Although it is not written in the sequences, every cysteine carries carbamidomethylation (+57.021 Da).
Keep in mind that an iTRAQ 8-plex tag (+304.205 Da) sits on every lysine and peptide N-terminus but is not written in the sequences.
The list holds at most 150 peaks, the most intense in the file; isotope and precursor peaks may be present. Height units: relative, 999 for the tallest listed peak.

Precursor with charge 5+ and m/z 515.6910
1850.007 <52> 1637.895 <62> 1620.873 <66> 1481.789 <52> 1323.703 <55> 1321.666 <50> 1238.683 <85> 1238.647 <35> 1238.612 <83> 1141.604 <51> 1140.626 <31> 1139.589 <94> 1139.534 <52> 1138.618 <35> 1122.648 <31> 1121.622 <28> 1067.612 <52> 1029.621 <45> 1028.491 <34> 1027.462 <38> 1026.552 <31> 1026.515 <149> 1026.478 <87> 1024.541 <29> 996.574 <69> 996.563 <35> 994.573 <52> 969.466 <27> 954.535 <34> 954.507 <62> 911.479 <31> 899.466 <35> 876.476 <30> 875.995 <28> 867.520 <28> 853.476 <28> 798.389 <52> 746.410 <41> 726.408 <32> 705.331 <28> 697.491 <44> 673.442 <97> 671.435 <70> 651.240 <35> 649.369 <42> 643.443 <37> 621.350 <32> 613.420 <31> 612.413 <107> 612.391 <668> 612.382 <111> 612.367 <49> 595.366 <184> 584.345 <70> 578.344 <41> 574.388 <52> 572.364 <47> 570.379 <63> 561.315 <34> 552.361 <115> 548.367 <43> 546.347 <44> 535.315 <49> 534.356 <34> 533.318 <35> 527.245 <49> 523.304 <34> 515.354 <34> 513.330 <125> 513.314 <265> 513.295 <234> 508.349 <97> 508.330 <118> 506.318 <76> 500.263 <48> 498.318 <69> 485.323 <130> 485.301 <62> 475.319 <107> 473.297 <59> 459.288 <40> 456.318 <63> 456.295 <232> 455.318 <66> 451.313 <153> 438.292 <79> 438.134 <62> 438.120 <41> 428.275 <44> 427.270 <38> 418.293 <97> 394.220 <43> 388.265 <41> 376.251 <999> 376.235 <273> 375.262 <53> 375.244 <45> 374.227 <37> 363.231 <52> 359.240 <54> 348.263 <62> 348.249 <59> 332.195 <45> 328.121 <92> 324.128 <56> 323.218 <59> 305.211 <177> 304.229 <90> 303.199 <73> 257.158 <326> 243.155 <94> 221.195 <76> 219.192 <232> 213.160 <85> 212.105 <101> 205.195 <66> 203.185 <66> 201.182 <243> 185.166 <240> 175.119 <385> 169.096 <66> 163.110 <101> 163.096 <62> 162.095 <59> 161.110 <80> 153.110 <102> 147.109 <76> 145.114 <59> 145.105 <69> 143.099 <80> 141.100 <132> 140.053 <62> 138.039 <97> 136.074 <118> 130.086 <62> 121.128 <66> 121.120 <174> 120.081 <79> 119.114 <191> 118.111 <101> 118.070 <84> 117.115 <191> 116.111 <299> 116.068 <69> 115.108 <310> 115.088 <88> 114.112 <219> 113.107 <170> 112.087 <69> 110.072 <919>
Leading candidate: AHVIVIGATNRPNSIDPALRR
Certainty: 0.90
Calculated monoisotopic mass: 2573.4821 Da
Precursor mass error: -24.6 ppm
Intensity explained: 44%
Bonds covered: 10 of 20
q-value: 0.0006
Precursor neutral mass: 2573.419 Da
Residues whose order the peaks leave open: G7-R11, P12-D16, P17-L19
Matched peaks:
- 110.072: imm H
- 112.087: imm R-NH3
- 113.107: reporter
- 114.112: reporter
- 115.108: reporter
- 116.111: reporter
- 117.115: reporter
- 118.111: reporter
- 119.114: reporter
- 121.120: reporter
- 175.119: y1
- 257.158: b2++
- 305.211: cleaved tag
- 348.249: a1
- 363.231: b4++
- 376.251: b1
- 485.323: a2
- 498.318: y4-NH3
- 513.314: b2
- 527.245: int PNSID
- 561.315: y10-NH3++
- 595.366: y5-NH3
- 612.382: b3
- 612.391: y5
- 746.410: y13-H2O++
- 875.995: y16++
- 1024.541: y9-NH3
- 1121.622: y10-NH3
- 1122.648: b19++
- 1138.618: y10
- 1620.873: y15-NH3
- 1637.895: y15
- 1850.007: y17

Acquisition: Derived from Arachis hypogaea. Conditions of this sample: run type: fraction series; material: shell; extract: high-pH reversed-phase peptide fraction; itraq channels: mixed treatment conditions. Enzyme: trypsin. Source instrument: TripleTOF 5600.